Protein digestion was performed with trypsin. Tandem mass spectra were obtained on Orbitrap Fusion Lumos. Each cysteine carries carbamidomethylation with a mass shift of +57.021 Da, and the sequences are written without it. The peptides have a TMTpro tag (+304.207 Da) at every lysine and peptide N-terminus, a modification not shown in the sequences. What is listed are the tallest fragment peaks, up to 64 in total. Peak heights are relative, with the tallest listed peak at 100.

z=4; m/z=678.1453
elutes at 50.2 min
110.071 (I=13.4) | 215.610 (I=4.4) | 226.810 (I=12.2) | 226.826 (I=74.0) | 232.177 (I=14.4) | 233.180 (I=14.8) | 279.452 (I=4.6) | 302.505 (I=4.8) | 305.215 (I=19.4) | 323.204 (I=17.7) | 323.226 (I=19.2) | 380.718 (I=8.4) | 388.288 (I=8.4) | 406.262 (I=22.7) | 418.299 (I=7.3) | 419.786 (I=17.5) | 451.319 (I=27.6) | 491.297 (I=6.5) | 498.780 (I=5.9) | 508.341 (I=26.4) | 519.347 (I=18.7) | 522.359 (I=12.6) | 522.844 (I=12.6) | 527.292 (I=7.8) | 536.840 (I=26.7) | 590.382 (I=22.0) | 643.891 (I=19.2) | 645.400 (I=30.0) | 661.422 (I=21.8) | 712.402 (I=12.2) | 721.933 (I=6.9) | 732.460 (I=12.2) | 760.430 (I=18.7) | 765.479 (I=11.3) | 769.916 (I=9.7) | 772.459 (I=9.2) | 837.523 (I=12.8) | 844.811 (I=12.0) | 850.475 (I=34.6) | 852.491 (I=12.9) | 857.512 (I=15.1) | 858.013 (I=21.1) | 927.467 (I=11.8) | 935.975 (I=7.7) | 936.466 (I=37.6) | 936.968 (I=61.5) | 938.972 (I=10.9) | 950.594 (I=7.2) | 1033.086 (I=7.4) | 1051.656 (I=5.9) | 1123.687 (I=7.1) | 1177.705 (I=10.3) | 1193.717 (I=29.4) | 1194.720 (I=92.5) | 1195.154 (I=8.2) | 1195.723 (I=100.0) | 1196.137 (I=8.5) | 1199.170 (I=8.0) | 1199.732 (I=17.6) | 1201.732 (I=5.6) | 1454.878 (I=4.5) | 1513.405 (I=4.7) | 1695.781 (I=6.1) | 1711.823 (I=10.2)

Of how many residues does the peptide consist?
It contains 17 residues.

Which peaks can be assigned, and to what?
y1 +K (451.319) | y2 +G (508.341) | y3 +H (645.400) | y3(2+) (323.204) | y4 +D (760.430) | y4(2+) (380.718) | y6(2+) +HV (498.780) | y7(2+) +G (527.292) | y11(2+) (712.402) | y12(2+) +N(+0.98) (769.916) | b1 +T (406.262) | b2(2+) +K (419.786) | b4(2+) +PH (536.840) | b6(2+) +VN(+0.98) (643.891) | b8(2+) +VG (721.933) | b9(2+) +T (772.459) | b11(2+) +IG (857.512) | b14(2+) +HVD (1033.086) | imm(H) (110.071) | tag ion (305.215) | b11(2+) 13C (858.013)

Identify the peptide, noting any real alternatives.
1. TKPHVN(+0.98)VGTIGHVDHGK [99%]